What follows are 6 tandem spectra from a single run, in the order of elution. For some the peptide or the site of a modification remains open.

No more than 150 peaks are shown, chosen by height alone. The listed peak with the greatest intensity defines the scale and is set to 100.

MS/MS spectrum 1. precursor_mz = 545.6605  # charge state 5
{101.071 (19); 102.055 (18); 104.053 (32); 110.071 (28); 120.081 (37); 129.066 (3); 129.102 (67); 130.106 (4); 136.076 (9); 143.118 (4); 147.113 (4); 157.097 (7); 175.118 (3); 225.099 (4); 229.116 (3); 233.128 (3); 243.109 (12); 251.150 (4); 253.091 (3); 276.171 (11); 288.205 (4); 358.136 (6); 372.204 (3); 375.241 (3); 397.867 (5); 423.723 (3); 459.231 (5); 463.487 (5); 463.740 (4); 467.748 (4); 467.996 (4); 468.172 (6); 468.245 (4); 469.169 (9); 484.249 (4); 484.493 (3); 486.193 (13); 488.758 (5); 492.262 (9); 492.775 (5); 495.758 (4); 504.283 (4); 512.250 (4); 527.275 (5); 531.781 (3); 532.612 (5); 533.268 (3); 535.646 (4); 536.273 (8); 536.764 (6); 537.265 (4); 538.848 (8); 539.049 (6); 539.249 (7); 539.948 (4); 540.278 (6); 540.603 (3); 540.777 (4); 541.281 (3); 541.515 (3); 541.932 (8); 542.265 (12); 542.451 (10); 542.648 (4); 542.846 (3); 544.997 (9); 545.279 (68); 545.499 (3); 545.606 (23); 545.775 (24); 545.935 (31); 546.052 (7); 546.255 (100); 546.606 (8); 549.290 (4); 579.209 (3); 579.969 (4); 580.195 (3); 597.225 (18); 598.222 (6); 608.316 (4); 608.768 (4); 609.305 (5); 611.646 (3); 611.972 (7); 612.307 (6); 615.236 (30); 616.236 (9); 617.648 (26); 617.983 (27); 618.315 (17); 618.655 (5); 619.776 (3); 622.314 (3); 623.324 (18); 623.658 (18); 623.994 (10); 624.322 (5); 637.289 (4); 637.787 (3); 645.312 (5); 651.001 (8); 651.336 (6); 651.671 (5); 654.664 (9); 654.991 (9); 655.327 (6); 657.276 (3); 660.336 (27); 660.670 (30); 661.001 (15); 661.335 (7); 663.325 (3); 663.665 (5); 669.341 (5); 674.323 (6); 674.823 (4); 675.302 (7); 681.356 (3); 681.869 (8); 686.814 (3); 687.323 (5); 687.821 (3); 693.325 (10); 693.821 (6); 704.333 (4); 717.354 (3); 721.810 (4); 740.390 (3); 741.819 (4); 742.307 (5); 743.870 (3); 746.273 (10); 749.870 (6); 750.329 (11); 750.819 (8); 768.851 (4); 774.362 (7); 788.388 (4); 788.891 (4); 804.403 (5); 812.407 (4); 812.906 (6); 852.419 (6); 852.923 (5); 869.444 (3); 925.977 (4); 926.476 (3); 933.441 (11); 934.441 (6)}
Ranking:
* FKVEVHKN[Deamidated]NQGGFHLNQMEQDHS [moderate]
* FKVEVHKNN[Deamidated]QGGFHLNQMEQDHS [very low]
Peak annotations under the best match:
243.109: y2 +HS
358.136: y3 +D
486.193: y4 +Q
615.236: y5 +E
746.273: y6 +M
619.776: y10++
721.810: y12++ +GF
750.329: y13++ +G
276.171: b2 +FK
375.241: b3 +V
504.283: b4 +E
492.262: b8++
549.290: b9++ +N
743.870: b13++
812.407: b14++ +H
541.932: b14+++
925.977: b16++ +LN
617.648: b16+++
660.336: b17+++ +Q
225.099: y2-H2O
469.169: y4-NH3
597.225: y5-H2O
741.819: y13-NH3++
540.278: b9-H2O++
229.116: int. VE
251.150: int. HL
253.091: int. DH
101.071: imm. Q
102.055: imm. E
104.053: imm. M
110.071: imm. H
120.081: imm. F
540.777: b9-H2O++ isotope
541.281: b9-H2O++ 2nd isotope
542.265: b14+++ isotope
598.222: y5-H2O isotope
616.236: y5 isotope
617.983: b16+++ isotope
618.315: b16+++ 2nd isotope
618.655: b16+++ 3rd isotope
660.670: b17+++ isotope
661.001: b17+++ 2nd isotope
661.335: b17+++ 3rd isotope
812.906: b14++ isotope
926.476: b16++ isotope

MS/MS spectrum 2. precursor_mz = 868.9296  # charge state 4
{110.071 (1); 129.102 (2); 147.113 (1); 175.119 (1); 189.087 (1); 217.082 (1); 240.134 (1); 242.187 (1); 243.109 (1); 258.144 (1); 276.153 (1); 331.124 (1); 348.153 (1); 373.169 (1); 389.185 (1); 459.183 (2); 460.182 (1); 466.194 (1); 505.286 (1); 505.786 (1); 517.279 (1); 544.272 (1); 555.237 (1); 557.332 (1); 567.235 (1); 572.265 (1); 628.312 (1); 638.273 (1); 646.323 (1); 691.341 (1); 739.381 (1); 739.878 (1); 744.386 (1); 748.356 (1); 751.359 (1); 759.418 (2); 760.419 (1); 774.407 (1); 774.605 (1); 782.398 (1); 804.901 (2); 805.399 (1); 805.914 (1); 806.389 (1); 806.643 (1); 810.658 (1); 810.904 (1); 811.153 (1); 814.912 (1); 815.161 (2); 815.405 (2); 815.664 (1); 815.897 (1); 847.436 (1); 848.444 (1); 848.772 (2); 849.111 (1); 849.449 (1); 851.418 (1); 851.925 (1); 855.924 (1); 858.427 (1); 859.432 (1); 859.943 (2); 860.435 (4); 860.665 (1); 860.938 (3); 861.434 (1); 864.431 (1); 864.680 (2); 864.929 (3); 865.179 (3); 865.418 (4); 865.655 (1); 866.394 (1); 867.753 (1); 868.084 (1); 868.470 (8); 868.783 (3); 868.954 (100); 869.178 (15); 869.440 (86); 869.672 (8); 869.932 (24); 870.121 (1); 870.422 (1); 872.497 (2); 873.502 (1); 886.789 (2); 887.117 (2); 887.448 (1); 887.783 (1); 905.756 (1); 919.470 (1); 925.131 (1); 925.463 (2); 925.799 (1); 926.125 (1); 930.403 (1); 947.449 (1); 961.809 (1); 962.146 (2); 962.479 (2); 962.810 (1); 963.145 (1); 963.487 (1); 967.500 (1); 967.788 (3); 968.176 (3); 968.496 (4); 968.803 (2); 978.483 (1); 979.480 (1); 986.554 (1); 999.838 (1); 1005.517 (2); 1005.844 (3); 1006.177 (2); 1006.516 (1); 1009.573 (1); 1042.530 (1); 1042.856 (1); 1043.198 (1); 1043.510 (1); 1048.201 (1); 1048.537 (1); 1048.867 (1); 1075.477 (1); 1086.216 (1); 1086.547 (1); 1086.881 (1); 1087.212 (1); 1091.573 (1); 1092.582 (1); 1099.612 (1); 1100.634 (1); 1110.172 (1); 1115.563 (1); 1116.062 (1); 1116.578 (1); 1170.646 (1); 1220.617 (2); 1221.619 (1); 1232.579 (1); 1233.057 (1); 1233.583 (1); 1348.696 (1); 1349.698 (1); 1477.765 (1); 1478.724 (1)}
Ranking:
* SENQIQDN[Deamidated]GQKGYGGAKDTIGSVDHITTPLAEK [moderate]
* SENQIQDNGQKGYGGAKDTIGSVDHITTPLAEK as its M+1 isotope [very low]
Peak annotations under the best match:
147.113: y1 +K
276.153: y2 +E
557.332: y5 +PLA
759.418: y7 +TT
872.497: y8 +I
1009.573: y9 +H
505.286: y9++
1005.517: y20++
1115.563: y22++ +GY
848.444: y25+++ +GQK
886.789: y26+++ +N[Deamidated]
925.131: y27+++ +D
1048.201: y30+++ +QIQ
1086.216: y31+++ +N
814.912: y31++++
217.082: b2 +SE
331.124: b3 +N
459.183: b4 +Q
572.265: b5 +I
1232.579: b24++
129.102: y1-H2O
258.144: y2-H2O
968.496: y19-NH3++
555.237: b5-NH3
189.087: a2
544.272: a5
864.431: precursor-H2O++++
864.680: precursor-NH3++++
110.071: imm. H
460.182: b4 isotope
505.786: y9++ isotope
760.419: y7 isotope
815.161: y31++++ isotope
815.405: y31++++ 2nd isotope
848.772: y25+++ isotope
849.111: y25+++ 2nd isotope
849.449: y25+++ 3rd isotope
864.929: precursor-NH3++++ isotope
865.179: precursor-NH3++++ 2nd isotope
873.502: y8 isotope
887.117: y26+++ isotope
887.448: y26+++ 2nd isotope
887.783: y26+++ 3rd isotope
925.463: y27+++ isotope
925.799: y27+++ 2nd isotope
926.125: y27+++ 3rd isotope
1048.537: y30+++ isotope
1048.867: y30+++ 2nd isotope
1086.547: y31+++ isotope
1086.881: y31+++ 2nd isotope
1087.212: y31+++ 3rd isotope
1116.062: y22++ isotope

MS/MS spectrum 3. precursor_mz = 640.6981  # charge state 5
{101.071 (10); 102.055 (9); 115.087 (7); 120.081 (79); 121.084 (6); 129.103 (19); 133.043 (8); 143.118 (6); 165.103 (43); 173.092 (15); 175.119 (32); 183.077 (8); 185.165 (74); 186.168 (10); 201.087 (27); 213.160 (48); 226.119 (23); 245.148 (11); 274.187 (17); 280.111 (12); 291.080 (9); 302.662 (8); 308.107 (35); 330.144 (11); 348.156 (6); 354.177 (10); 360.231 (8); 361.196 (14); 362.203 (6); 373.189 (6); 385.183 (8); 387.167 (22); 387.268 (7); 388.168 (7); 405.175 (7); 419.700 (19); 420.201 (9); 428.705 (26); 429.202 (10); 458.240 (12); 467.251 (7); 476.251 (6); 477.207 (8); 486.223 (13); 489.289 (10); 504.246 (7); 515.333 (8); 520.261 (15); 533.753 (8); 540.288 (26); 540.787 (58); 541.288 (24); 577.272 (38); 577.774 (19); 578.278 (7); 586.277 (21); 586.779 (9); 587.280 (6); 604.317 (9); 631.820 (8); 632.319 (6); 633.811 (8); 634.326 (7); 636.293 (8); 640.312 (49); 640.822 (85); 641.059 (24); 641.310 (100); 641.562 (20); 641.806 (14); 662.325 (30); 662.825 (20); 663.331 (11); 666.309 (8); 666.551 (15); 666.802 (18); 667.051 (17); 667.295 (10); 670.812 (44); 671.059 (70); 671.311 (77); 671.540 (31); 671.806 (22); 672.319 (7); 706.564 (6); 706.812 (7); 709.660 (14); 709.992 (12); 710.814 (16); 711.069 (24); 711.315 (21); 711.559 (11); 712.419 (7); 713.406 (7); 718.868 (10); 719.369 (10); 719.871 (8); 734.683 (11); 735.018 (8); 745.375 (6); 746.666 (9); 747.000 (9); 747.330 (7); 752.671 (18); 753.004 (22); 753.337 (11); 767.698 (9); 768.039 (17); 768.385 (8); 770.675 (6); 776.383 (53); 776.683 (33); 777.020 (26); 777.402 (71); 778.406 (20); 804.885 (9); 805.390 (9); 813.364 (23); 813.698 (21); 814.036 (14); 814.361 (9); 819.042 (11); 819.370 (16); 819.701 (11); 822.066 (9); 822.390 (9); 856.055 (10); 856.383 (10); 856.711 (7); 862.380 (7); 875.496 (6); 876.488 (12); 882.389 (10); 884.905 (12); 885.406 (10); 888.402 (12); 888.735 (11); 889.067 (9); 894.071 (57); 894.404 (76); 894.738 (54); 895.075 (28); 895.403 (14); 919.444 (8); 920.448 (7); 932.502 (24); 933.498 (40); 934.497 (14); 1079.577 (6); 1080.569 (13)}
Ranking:
* LVFC[Carbamidomethyl]PQQAEDDKC[Carbamidomethyl]GDIGISID[Dehydrated]HDDGTRR [very low]
* LVFC[Carbamidomethyl]PQQAEDDKC[Carbamidomethyl]GDIGISIDHD[Dehydrated]DGTRR [very low]
* LVFC[Carbamidomethyl]PQQAEDDKC[Carbamidomethyl]GDIGIS[Dehydrated]IDHDDGTRR [very low]
Peak annotations under the best match:
175.119: y1 +R
489.289: y4 +GTR
245.148: y4++
604.317: y5 +D
302.662: y5++
428.705: y7++ +HD
477.207: y8++ +D[Dehydrated]
533.753: y9++ +I
577.272: y10++ +S
385.183: y10+++
633.811: y11++ +I
662.325: y12++ +G
718.868: y13++ +I
776.383: y14++ +D
804.885: y15++ +G
884.905: y16++ +C[Carbamidomethyl]
671.311: y18+++ +DK
709.660: y19+++ +D
752.671: y20+++ +E
819.042: y22+++ +QA
894.071: y24+++ +PQ
213.160: b2 +LV
360.231: b3 +F
520.261: b4 +C[Carbamidomethyl]
745.375: b6 +PQ
419.700: y7-H2O++
185.165: a2
354.177: int. PQQ
101.071: imm. Q
102.055: imm. E
120.081: imm. F
133.043: imm. C(cam)
121.084: imm. F isotope
186.168: a2 isotope
420.201: y7-H2O++ isotope
577.774: y10++ isotope
578.278: y10++ 2nd isotope
662.825: y12++ isotope
663.331: y12++ 2nd isotope
709.992: y19+++ isotope
719.369: y13++ isotope
719.871: y13++ 2nd isotope
753.004: y20+++ isotope
753.337: y20+++ 2nd isotope
805.390: y15++ isotope
819.370: y22+++ isotope
819.701: y22+++ 2nd isotope
885.406: y16++ isotope
894.404: y24+++ isotope
894.738: y24+++ 2nd isotope
895.075: y24+++ 3rd isotope

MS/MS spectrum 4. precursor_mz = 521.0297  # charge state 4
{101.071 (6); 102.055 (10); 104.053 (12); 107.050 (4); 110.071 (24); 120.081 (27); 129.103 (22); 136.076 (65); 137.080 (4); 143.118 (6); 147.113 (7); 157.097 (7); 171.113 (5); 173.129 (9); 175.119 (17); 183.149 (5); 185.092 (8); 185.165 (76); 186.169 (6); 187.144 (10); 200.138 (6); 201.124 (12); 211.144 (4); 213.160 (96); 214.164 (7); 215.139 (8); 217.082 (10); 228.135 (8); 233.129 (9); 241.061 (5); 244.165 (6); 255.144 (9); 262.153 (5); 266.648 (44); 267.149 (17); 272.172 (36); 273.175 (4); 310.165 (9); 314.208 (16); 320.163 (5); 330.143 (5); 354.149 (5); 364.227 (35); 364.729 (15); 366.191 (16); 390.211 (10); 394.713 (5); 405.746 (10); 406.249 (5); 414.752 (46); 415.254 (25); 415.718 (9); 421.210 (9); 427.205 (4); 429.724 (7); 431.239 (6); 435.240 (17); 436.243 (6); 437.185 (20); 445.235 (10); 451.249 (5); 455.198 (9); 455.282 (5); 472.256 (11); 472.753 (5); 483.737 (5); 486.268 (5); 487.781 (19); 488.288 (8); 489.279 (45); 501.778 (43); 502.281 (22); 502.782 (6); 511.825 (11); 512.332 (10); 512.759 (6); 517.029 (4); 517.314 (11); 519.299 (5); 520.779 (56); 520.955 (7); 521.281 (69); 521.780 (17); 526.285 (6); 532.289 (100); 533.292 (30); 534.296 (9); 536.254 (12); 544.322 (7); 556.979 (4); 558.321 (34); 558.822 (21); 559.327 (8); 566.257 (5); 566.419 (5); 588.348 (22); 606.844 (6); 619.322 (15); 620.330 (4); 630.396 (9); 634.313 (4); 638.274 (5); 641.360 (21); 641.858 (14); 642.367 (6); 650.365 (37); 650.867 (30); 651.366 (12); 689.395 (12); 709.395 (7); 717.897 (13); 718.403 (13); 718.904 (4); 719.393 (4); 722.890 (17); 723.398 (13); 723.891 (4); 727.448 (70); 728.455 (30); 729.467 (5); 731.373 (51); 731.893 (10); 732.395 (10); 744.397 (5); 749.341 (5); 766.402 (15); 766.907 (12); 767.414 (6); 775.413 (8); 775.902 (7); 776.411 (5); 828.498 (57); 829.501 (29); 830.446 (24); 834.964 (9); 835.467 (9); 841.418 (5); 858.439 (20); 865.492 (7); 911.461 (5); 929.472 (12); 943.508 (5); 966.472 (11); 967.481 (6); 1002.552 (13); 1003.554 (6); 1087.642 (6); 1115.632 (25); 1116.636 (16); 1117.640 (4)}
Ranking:
* LTLN[Ammonia-loss]RNGLHLPSYSPYPR [very low]
* LTLNRN[Ammonia-loss]GLHLPSYSPYPR [very low]
Peak annotations under the best match:
175.119: y1 +R
272.172: y2 +P
435.240: y3 +Y
532.289: y4 +P
266.648: y4++
619.322: y5 +S
310.165: y5++
966.472: y8 +PSY
483.737: y8++
215.139: b2 +LT
865.492: b8
1002.552: b9 +H
501.778: b9++
1115.632: b10 +L
558.321: b10++
606.844: b11++ +P
650.365: b12++ +S
731.893: b13++ +Y
775.413: b14++ +S
255.144: y2-NH3
641.360: b12-H2O++
722.890: b13-H2O++
766.402: b14-H2O++
187.144: a2
1087.642: a10
110.071: imm. H
136.076: imm. Y
137.080: imm. Y isotope
267.149: y4++ isotope
273.175: y2 isotope
436.243: y3 isotope
502.281: b9++ isotope
502.782: b9++ 2nd isotope
533.292: y4 isotope
534.296: y4 2nd isotope
558.822: b10++ isotope
559.327: b10++ 2nd isotope
620.330: y5 isotope
641.858: b12-H2O++ isotope
650.867: b12++ isotope
651.366: b12++ 2nd isotope
723.398: b13-H2O++ isotope
732.395: b13++ isotope
766.907: b14-H2O++ isotope
767.414: b14-H2O++ 2nd isotope
967.481: y8 isotope
1003.554: b9 isotope
1116.636: b10 isotope
1117.640: b10 2nd isotope

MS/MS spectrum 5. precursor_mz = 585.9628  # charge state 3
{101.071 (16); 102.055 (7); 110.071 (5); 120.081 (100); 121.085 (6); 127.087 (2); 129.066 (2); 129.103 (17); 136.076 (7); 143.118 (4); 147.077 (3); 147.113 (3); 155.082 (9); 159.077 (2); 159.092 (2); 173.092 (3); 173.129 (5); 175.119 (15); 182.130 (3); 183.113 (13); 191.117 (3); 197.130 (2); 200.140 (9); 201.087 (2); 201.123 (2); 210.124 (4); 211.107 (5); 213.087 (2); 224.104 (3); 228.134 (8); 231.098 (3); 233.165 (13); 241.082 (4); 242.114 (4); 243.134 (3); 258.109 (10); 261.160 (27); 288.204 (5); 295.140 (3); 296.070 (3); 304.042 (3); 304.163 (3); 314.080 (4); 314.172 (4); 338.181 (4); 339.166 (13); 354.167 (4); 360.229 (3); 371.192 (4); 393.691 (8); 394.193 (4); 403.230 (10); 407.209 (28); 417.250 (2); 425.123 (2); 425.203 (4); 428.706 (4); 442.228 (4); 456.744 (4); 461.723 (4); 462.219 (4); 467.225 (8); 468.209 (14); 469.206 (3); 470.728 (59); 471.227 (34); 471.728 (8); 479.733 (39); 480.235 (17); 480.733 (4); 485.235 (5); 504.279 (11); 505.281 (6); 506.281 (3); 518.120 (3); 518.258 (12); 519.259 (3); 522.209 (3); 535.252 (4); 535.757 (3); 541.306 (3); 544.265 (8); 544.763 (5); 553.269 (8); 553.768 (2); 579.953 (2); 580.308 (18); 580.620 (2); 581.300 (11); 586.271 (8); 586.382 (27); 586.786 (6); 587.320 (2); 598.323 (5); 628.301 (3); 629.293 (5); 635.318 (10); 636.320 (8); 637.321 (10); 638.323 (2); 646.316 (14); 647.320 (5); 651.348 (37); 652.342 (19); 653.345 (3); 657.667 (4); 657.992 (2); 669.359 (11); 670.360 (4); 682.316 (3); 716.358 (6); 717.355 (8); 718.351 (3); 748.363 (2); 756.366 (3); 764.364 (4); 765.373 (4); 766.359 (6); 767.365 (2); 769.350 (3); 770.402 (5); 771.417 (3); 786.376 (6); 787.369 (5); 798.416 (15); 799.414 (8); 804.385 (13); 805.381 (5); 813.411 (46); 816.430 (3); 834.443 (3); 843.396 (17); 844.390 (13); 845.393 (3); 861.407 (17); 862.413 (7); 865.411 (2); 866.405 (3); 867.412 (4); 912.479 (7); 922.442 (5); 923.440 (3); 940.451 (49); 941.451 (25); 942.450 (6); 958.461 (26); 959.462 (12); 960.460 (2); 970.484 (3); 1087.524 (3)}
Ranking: unknown

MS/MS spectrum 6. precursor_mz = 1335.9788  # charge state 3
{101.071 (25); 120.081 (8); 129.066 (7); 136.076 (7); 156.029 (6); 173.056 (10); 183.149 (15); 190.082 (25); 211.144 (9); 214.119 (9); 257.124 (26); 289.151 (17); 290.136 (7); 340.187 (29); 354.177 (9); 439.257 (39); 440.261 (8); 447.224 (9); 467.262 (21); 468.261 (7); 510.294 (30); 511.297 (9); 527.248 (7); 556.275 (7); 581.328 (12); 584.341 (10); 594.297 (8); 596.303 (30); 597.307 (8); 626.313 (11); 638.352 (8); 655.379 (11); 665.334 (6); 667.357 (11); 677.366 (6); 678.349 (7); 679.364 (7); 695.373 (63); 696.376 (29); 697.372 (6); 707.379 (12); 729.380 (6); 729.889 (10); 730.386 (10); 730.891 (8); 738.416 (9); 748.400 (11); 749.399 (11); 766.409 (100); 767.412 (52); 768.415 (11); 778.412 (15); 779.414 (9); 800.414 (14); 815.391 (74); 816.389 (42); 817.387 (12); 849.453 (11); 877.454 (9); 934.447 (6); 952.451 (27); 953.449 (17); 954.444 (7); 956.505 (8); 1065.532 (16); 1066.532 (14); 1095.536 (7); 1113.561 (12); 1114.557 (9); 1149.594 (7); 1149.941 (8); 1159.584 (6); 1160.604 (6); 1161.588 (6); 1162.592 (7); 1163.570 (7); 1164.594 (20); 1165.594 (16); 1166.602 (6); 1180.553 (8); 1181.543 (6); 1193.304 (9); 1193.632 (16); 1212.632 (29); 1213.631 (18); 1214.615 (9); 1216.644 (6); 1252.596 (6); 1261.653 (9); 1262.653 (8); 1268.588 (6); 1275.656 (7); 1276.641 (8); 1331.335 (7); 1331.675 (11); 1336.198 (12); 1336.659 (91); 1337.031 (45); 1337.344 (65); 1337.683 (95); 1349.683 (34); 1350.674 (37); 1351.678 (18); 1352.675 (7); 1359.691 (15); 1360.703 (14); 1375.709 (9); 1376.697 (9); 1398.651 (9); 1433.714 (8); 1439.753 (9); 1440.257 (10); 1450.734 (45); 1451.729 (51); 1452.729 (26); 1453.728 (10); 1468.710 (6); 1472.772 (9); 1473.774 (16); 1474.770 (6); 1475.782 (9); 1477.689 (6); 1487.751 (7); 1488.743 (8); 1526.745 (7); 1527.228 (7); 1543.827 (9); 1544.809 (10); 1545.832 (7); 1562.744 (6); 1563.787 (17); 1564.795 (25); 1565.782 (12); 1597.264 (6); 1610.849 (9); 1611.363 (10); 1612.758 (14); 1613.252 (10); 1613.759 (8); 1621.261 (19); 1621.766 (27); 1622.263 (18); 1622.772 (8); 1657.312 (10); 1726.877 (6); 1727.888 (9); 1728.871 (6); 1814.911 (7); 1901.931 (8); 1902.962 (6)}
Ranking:
* AGQPIEVAPSYVFLAC[Carbamidomethyl]NQC[Carbamidomethyl]SSYITGQVLHPN[Deamidated]GGTVVNG [high]
Peak annotations:
190.082: y2 +NG
289.151: y3 +V
815.391: y9
952.451: y10 +H
1065.532: y11 +L
1164.594: y12 +V
1349.683: y14 +GQ
1450.734: y15 +T
1726.877: y17 +YI
129.066: b2 +AG
257.124: b3 +Q
354.177: b4 +P
467.262: b5 +I
596.303: b6 +E
695.373: b7 +V
766.409: b8 +A
1113.561: b11 +PSY
1212.632: b12 +V
1359.691: b13 +F
1472.772: b14 +L
1543.827: b15 +A
173.056: y2-NH3
934.447: y10-H2O
1433.714: y15-NH3
677.366: b7-H2O
678.349: b7-NH3
748.400: b8-H2O
1095.536: b11-H2O
101.071: a2
738.416: a8
183.149: int. PI-CO
211.144: int. PI
214.119: int. VN
340.187: int. PIE
439.257: int. PIEV
447.224: int. PSYV
510.294: int. PIEVA
527.248: int. PN[Deamidated]GGTV
594.297: int. PSYVF
707.379: int. PSYVFL
120.081: imm. F
136.076: imm. Y
440.261: int. PIEV isotope
468.261: b5 isotope
511.297: int. PIEVA isotope
597.307: b6 isotope
696.376: b7 isotope
767.412: b8 isotope
768.415: b8 2nd isotope
816.389: y9 isotope
817.387: y9 2nd isotope
953.449: y10 isotope
954.444: y10 2nd isotope
1066.532: y11 isotope
1114.557: b11 isotope
1165.594: y12 isotope
1166.602: y12 2nd isotope
1213.631: b12 isotope
1360.703: b13 isotope
1451.729: y15 isotope
1452.729: y15 2nd isotope
1453.728: y15 3rd isotope
1473.774: b14 isotope
1474.770: b14 2nd isotope
1475.782: b14 3rd isotope
1727.888: y17 isotope

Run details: Proteolysis was carried out with trypsin. MS instrument: Orbitrap Exploris 480 | fragmentation: HCD.